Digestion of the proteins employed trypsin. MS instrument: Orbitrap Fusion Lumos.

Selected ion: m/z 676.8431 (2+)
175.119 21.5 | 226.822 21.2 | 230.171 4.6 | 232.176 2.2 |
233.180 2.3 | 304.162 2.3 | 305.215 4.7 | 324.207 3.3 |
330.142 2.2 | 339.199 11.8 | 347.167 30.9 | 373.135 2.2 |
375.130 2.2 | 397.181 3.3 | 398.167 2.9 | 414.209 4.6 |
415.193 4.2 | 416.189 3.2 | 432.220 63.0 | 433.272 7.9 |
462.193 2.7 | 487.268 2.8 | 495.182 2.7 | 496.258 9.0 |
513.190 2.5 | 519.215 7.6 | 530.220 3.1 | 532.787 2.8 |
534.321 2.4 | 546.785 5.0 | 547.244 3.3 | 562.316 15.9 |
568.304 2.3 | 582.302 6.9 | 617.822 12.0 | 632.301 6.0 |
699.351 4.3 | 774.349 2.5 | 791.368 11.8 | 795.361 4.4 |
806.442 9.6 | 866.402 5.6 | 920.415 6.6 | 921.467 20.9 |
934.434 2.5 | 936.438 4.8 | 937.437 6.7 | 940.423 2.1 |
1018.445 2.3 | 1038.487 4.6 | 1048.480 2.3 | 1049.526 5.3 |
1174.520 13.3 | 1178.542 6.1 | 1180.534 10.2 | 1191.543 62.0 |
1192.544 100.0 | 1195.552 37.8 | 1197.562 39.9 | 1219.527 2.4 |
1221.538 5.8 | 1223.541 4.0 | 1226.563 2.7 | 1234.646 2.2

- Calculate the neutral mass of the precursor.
  Take the m/z, subtract 1.00728, multiply what remains by 2, and you get 1351.672 Da.

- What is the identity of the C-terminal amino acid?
  Arginine, written R.

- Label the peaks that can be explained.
  175.12 → y1
304.16 → y2
432.22 → y3
547.24 → y4
791.37 → y6
920.42 → y7
433.27 → b1
562.32 → b2
806.44 → b4
921.47 → b5
1049.53 → b6
414.21 → y3-18
415.19 → y3-17
530.22 → y4-17
774.35 → y6-17
534.32 → a2
373.14 → int. DQE
305.22 → tag ion

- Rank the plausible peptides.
  (+304.21)-QEIMDQER
Probability: 0.99

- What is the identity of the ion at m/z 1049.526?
  The peak at m/z 1049.526 comes from b6, that is, the first 6 residues (QEIMDQ), charge 1+.

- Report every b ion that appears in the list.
  b1, b2, b4, b5 and b6.

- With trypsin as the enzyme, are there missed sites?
  Zero.

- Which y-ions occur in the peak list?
  y1, y2, y3, y4, y6 and y7.